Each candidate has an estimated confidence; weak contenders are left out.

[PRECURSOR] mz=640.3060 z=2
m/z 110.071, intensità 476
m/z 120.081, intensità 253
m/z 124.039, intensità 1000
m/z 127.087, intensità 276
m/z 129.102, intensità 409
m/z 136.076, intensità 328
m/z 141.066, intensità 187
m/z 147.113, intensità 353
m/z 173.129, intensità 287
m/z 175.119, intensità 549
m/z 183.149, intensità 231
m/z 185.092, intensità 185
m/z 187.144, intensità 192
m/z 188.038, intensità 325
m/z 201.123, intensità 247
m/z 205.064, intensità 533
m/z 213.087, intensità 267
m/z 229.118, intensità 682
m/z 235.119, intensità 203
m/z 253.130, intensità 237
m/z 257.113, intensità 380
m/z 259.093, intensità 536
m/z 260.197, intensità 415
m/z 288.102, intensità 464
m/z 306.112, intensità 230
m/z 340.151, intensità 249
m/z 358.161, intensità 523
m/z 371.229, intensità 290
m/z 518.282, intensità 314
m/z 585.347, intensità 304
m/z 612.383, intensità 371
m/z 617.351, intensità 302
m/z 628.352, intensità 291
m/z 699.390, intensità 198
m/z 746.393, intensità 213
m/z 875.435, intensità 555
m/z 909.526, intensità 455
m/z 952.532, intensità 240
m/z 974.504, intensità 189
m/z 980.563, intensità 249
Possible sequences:
1. GM[Oxidation]TVEEVEELK, high
PTMs: oxidation on M2; Elemental formula: C53H90N12O22S; Theoretical neutral mass: 1278.6013 Da; Error: -3.0 ppm; Precursor neutral mass: 1278.597 Da; Termini: one end was not made by the enzyme
Peak assignments: 875.435 y7; 205.064 b2; 358.161 int VEE; 288.102 b3-H2O; 260.197 y2; 129.102 y1-H2O; 147.113 y1; 518.282 y4; 617.351 y5; 371.229 y3-H2O; 340.151 int VEE-H2O; 306.112 b3; 746.393 y6; 974.504 y8; 141.066 b2-CH4SO

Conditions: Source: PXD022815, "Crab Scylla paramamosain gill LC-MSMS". Derived from Scylla paramamosain. The enzyme used for digestion was trypsin. Instrument: Orbitrap Fusion Lumos (fragmentation by HCD).